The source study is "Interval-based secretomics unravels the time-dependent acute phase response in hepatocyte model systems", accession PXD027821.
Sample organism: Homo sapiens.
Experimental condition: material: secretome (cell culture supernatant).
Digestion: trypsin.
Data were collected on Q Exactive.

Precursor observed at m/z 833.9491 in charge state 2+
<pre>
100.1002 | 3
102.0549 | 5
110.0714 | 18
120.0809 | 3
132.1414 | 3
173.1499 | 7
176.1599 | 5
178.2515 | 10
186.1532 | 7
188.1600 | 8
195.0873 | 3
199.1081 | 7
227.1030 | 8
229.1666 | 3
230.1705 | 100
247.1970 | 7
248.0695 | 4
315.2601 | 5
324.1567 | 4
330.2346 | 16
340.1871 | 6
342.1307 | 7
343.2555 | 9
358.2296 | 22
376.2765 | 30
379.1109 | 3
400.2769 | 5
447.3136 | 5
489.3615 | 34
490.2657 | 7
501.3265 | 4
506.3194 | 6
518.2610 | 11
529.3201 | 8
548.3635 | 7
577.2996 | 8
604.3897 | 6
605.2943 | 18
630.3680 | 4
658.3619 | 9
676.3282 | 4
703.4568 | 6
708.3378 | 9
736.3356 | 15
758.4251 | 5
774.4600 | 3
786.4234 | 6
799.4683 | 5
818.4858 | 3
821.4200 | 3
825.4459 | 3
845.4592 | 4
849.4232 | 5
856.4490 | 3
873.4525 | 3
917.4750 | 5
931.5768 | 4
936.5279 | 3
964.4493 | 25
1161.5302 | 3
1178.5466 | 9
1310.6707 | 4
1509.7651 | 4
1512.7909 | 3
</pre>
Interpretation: (+229.16)-QC(+57.02)SMLDVDLK(+229.16), 99%
Modified residues: a TMT 6/10/11-plex tag on the N-terminus, carbamidomethylation on C2 and a TMT 6/10/11-plex tag on K10 | Calculated monoisotopic mass: 1665.8836 Da | Error: +0.1 ppm | Explained intensity: 60% | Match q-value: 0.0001 | Protein: Rho-associated protein kinase 1 (ROCK1, Q13464) | Residues: 740-749 | Neutral mass: 1665.884 Da | Residues the ladder does not order: none
Annotated peaks: [(376.28, "y1"), (489.36, "y2"), (604.39, "y3"), (703.46, "y4"), (818.49, "y5"), (931.58, "y6"), (358.23, "b1"), (518.26, "b2"), (605.29, "b3"), (736.34, "b4"), (849.42, "b5"), (964.45, "b6"), (1178.55, "b8"), (1161.53, "b8-17"), (330.23, "a1"), (490.27, "a2"), (577.30, "a3"), (708.34, "a4"), (821.42, "a5"), (825.45, "p-17(2+)"), (379.11, "internal C(+57.02)SM"), (230.17, "tag ion")]